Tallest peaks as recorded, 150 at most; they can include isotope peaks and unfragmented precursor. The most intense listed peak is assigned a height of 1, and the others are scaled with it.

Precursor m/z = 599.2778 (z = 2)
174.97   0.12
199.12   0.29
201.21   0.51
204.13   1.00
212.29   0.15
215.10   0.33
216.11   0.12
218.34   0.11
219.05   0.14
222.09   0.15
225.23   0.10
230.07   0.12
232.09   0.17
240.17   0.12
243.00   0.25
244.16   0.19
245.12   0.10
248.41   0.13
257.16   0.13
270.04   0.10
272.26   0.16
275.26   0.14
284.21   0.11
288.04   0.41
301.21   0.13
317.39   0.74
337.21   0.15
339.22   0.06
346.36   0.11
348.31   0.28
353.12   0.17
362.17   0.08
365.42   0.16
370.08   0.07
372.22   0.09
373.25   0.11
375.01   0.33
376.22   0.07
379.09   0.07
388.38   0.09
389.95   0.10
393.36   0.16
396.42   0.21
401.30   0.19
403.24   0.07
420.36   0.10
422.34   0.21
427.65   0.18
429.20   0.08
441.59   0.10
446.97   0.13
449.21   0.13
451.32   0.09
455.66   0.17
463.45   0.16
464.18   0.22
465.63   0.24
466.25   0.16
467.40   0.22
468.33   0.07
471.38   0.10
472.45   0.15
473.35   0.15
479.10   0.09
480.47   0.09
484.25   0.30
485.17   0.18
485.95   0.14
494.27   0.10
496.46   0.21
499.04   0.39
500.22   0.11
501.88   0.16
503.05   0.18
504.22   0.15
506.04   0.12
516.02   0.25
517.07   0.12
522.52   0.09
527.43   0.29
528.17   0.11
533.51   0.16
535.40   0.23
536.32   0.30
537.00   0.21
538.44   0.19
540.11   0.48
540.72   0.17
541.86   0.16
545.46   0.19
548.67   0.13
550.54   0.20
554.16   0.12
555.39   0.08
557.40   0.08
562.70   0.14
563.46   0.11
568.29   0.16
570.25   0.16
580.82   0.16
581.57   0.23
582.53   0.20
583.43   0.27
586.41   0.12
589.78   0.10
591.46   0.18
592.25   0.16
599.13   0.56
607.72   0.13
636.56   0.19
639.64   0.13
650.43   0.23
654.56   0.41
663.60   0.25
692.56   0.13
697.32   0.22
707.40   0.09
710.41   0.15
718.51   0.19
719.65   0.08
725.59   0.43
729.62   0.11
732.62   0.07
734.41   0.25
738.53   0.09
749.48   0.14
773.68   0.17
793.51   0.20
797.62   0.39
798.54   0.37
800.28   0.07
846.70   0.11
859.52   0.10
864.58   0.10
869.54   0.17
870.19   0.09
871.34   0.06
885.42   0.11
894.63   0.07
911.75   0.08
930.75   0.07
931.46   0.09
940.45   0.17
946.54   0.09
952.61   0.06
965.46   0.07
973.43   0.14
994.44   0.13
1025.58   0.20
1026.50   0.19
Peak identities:
y2: 204.13
b3: 288.04
y3: 317.39
b4: 401.30
y5: 535.40
y6: 650.43
b7: 734.41
y7: 797.62
b9: 994.44
y9: 1025.58
Candidate: ATDIM(ox)DAM(ox)LGK
Posterior probability: 99%
Other possibilities: none
Modifications: oxidation on M5 and oxidation on M8
Explained intensity: 14%
Bonds covered: 8 of 10
Source protein: A-kinase anchor protein 3 (Akap3, O88987)
Precursor neutral mass: 1196.541 Da

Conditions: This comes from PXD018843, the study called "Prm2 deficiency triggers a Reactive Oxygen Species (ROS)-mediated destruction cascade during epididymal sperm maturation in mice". Organism: Mus musculus. For digestion, trypsin was used. Mass spectrometer LTQ Orbitrap Elite, fragmentation CID. MS2 resolution: low (0.5 m/z tolerance).